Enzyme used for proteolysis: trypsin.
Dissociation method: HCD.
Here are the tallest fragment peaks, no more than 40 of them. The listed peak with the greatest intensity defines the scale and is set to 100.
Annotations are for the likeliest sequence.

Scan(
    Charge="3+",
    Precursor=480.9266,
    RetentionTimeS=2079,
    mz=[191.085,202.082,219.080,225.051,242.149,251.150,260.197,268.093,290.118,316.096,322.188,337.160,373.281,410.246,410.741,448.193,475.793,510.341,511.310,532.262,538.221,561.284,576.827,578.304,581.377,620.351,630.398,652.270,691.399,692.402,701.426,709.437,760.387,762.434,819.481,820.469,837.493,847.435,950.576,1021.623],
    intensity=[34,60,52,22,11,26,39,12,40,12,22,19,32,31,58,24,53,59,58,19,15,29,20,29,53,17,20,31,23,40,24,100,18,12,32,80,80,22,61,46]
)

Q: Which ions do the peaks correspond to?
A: y2 260.197; y3 373.281; y4 510.341; y5 581.377; y6 709.437; y7 837.493; y8 950.576; y8^2+ 475.793; y9 1021.623; y9^2+ 511.310; y10^2+ 576.827; y11^2+ 620.351; b2 202.082; y6-NH3 692.402; y7-NH3 820.469; y7-NH3^2+ 410.741; int SM-CO 191.085; int SM 219.080; int LQ 242.149; int HL 251.150; int SMA 290.118; int AHL 322.188; int QAH 337.160

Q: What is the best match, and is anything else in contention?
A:
1) NSSMALQQAHLLK, probability 99%

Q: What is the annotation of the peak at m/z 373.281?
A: The peak at m/z 373.281 is the ion y3, which here means the last 3 residues (LLK), charge 1+.

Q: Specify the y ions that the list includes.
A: y2, y3, y4, y5, y6, y7, y8, y9, y10 and y11.

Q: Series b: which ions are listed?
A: b2.

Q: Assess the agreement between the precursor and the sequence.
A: Theoretical m/z 480.9258; mass error +1.7 ppm.